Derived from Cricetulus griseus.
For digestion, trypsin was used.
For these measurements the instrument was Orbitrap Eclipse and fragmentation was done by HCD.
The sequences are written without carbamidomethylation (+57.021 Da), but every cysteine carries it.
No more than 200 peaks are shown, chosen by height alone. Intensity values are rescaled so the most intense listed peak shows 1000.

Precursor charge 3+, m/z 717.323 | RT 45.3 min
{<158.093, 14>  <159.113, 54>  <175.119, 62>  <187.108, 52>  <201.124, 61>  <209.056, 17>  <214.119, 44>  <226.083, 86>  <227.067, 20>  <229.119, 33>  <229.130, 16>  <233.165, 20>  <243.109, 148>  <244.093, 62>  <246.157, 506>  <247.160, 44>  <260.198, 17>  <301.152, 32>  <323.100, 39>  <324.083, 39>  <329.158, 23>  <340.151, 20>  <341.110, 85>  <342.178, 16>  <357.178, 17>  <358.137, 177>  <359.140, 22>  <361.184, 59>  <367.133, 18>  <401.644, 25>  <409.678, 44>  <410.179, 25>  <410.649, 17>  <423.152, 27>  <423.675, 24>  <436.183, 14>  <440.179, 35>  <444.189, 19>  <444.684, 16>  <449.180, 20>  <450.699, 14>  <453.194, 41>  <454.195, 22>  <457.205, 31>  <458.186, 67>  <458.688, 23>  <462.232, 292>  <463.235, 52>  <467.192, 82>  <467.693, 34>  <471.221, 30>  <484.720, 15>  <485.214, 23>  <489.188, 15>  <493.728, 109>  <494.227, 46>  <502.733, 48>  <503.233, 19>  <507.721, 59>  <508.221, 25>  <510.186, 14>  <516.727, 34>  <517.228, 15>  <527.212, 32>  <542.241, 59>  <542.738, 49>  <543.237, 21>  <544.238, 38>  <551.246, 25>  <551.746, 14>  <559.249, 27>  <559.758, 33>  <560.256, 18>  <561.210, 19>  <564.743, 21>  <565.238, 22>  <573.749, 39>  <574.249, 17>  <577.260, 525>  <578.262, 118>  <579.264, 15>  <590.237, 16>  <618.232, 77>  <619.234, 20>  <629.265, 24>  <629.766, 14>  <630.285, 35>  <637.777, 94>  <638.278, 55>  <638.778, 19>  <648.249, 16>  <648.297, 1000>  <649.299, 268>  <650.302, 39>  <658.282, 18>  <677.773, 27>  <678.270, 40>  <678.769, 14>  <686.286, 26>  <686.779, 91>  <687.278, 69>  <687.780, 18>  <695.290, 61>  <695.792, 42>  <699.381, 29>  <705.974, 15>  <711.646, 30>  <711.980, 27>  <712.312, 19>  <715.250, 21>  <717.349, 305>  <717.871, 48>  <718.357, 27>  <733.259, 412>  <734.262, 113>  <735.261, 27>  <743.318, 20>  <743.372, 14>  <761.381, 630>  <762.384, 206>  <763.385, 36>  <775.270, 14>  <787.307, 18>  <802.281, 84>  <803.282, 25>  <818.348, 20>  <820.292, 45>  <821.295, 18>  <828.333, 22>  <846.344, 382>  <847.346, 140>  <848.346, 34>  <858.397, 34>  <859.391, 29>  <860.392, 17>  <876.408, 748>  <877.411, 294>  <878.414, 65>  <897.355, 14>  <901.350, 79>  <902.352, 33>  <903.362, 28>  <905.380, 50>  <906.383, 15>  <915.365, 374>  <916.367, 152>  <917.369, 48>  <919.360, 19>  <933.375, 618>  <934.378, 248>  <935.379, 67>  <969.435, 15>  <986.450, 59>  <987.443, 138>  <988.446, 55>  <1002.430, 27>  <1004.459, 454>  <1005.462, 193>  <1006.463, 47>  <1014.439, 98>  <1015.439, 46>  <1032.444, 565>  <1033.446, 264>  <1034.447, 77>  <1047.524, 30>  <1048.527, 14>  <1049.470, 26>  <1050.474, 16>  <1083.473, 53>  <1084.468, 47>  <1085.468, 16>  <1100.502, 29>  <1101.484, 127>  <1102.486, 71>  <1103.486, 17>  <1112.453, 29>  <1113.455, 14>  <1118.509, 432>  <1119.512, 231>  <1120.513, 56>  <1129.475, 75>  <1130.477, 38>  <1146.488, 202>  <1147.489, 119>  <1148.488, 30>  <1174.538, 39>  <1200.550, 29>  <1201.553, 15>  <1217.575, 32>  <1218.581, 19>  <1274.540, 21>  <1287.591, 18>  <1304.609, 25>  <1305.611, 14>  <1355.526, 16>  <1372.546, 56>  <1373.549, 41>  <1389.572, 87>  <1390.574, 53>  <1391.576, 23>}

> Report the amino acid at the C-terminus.
R, arginine.

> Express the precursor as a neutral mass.
(m/z − 1.00728) × 3 = 2148.947 Da.

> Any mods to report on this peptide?
No modifications to list.

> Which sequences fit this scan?
GDRCEDLSVNQDLADTDAR, probability 99%

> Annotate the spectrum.
175.119 [y1] | 246.157 [y2] | 361.184 [y3] | 462.232 [y4] | 577.260 [y5] | 648.297 [y6] | 761.381 [y7] | 876.408 [y8] | 1004.459 [y9] | 502.733 [y9 2+] | 1118.509 [y10] | 559.758 [y10 2+] | 1217.575 [y11] | 1304.609 [y12] | 329.158 [b3] | 489.188 [b4] | 618.232 [b5] | 733.259 [b6] | 367.133 [b6 2+] | 846.344 [b7] | 423.675 [b7 2+] | 933.375 [b8] | 467.192 [b8 2+] | 1032.444 [b9] | 516.727 [b9 2+] | 1146.488 [b10] | 573.749 [b10 2+] | 1274.540 [b11] | 637.777 [b11 2+] | 1389.572 [b12] | 695.290 [b12 2+] | 158.093 [y1-NH3] | 229.130 [y2-NH3] | 559.249 [y5-H2O] | 630.285 [y6-H2O] | 743.372 [y7-H2O] | 858.397 [y8-H2O] | 986.450 [y9-H2O] | 987.443 [y9-NH3] | 493.728 [y9-H2O 2+] | 1100.502 [y10-H2O] | 1101.484 [y10-NH3] | 551.246 [y10-NH3 2+] | 1200.550 [y11-NH3] | 1287.591 [y12-NH3] | 715.250 [b6-H2O] | 828.333 [b7-H2O] | 915.365 [b8-H2O] | 458.186 [b8-H2O 2+] | 1014.439 [b9-H2O] | 507.721 [b9-H2O 2+] | 564.743 [b10-H2O 2+] | 565.238 [b10-NH3 2+] | 629.265 [b11-NH3 2+] | 1372.546 [b12-NH3] | 686.286 [b12-H2O 2+] | 686.779 [b12-NH3 2+] | 743.318 [b13-NH3 2+] | 590.237 [a5] | 818.348 [a7] | 905.380 [a8] | 711.646 [p-NH3 3+] | 159.113 [internal-SV-CO] | 187.108 [internal-SV] | 201.124 [internal-LS] | 214.119 [internal-VN] | 229.119 [internal-DL] | 243.109 [internal-NQ] | 244.093 [internal-QD] | 301.152 [internal-SVN] | 342.178 [internal-VNQ] | 357.178 [internal-QDL] | 358.137 [internal-NQD] | 457.205 [internal-VNQD] | 471.221 [internal-NQDL] | 561.210 [internal-DRCE] | 247.160 [y2 isotope] | 359.140 [internal-NQD isotope] | 458.688 [b8-H2O 2+ isotope] | 463.235 [y4 isotope] | 467.693 [b8 2+ isotope] | 494.227 [y9-H2O 2+ isotope] | 503.233 [y9 2+ isotope] | 508.221 [b9-H2O 2+ isotope] | 517.228 [b9 2+ isotope] | 551.746 [y10-NH3 2+ isotope] | 560.256 [y10 2+ isotope] | 574.249 [b10 2+ isotope] | 578.262 [y5 isotope] | 579.264 [y5 2nd isotope] | 619.234 [b5 isotope] | 629.766 [b11-NH3 2+ isotope] | 638.278 [b11 2+ isotope] | 638.778 [b11 2+ 2nd isotope] | 649.299 [y6 isotope] | 650.302 [y6 2nd isotope] | 687.278 [b12-NH3 2+ isotope] | 687.780 [b12-NH3 2+ 2nd isotope] | 695.792 [b12 2+ isotope] | 711.980 [p-NH3 3+ isotope] | 712.312 [p-NH3 3+ 2nd isotope] | 734.262 [b6 isotope] | 735.261 [b6 2nd isotope] | 762.384 [y7 isotope] | 763.385 [y7 2nd isotope] | 847.346 [b7 isotope] | 848.346 [b7 2nd isotope] | 877.411 [y8 isotope] | 878.414 [y8 2nd isotope] | 906.383 [a8 isotope] | 916.367 [b8-H2O isotope] | 917.369 [b8-H2O 2nd isotope] | 934.378 [b8 isotope] | 935.379 [b8 2nd isotope] | 988.446 [y9-NH3 isotope] | 1005.462 [y9 isotope] | 1006.463 [y9 2nd isotope] | 1015.439 [b9-H2O isotope] | 1033.446 [b9 isotope] | 1034.447 [b9 2nd isotope] | 1102.486 [y10-NH3 isotope] | 1103.486 [y10-NH3 2nd isotope] | 1119.512 [y10 isotope] | 1120.513 [y10 2nd isotope] | 1147.489 [b10 isotope] | 1148.488 [b10 2nd isotope] | 1201.553 [y11-NH3 isotope] | 1218.581 [y11 isotope] | 1305.611 [y12 isotope] | 1373.549 [b12-NH3 isotope] | 1390.574 [b12 isotope] | 1391.576 [b12 2nd isotope]

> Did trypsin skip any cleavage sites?
Count: 1. Location: after R3.

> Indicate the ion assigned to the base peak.
That peak, m/z 648.297, is y6: the last 6 residues (ADTDAR), charge 1+.

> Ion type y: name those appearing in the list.
y1, y2, y3, y4, y5, y6, y7, y8, y9, y10, y11 and y12.